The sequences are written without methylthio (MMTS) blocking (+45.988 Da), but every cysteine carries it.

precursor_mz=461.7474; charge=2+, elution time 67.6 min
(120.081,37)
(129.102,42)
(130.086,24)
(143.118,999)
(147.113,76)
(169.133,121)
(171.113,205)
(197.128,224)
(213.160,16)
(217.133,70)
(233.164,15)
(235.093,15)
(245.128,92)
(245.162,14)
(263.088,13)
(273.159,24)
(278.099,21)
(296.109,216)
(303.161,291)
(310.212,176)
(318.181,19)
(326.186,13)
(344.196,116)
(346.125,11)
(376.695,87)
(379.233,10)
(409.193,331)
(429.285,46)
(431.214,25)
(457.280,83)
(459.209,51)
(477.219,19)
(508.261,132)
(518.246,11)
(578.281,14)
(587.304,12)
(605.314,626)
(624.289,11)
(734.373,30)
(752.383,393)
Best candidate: GIFPVLCK
Match confidence: confident
Mods: only the fixed ones
Formula: C43H71N9O9S2
Theoretical neutral mass: 921.4816 Da
Mass error: -1.5 ppm
Explained intensity: 95%
Source protein: Pyruvate kinase PKM (PKM, P14618)
Protein positions: 468-475
Taxon: Homo sapiens
Precursor neutral mass: 921.480 Da
Residues whose order the peaks leave open: G1-I2
Fragment matches: 120.081 -> imm F; 129.102 -> y1-H2O; 130.086 -> y1-NH3; 143.118 -> a2; 147.113 -> y1; 169.133 -> internal PV-CO; 171.113 -> b2; 197.128 -> internal PV; 213.160 -> internal VL; 217.133 -> internal FP-CO; 235.093 -> internal LC-CO; 245.128 -> internal FP; 263.088 -> internal LC; 278.099 -> y2-H2O; 296.109 -> y2; 303.161 -> y5²⁺; 310.212 -> internal PVL; 318.181 -> b3; 344.196 -> internal FPV; 376.695 -> y6²⁺; 409.193 -> y3; 457.280 -> internal IFPV; 459.209 -> internal PVLC; 508.261 -> y4; 605.314 -> y5; 752.383 -> y6

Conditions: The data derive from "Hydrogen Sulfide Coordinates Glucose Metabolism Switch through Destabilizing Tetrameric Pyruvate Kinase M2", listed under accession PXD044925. Species of origin: Homo sapiens. Recorded for this sample: strain: MDA-MB-231; material: cell lysate; treatment: sodium hydrosulfide (NaHS); dose: 100 nM for 30 min; extract: anti-PKM2 immunoprecipitation. Protein digestion was performed with trypsin. MS/MS fragmentation: HCD.